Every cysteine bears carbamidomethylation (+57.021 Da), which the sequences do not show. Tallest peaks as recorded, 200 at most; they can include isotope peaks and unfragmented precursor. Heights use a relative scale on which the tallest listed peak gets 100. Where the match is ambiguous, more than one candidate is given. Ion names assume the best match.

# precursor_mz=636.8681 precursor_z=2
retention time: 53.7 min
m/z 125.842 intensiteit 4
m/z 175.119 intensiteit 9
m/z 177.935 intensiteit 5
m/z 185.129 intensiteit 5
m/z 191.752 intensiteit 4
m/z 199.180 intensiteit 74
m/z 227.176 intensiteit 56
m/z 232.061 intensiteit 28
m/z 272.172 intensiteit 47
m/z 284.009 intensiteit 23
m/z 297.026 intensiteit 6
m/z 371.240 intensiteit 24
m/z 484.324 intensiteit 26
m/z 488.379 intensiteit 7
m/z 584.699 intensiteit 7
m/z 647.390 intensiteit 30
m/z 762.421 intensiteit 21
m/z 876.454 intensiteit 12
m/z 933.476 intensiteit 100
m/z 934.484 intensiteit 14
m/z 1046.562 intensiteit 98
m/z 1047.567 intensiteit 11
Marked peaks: 175.119 y1, 199.180 a2, 227.176 b2, 272.172 y2, 371.240 y3, 484.324 y4, 647.390 y5, 762.421 y6, 876.454 y7, 933.476 y8, 934.484 y8 M+1, 1046.562 y9, 1047.567 y9 M+1
Putative IDs:
1) LLLGNDYIVPR | high, 99%
PTMs: none | Chemical formula: C59H97N15O16 | Theoretical neutral mass: 1271.7238 Da | Precursor mass error: -1.7 ppm | Backbone bonds with an ion: 9 of 10 | Protein's organism: Homo sapiens

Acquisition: The sample derives from Homo sapiens. Acquired with HCD fragmentation.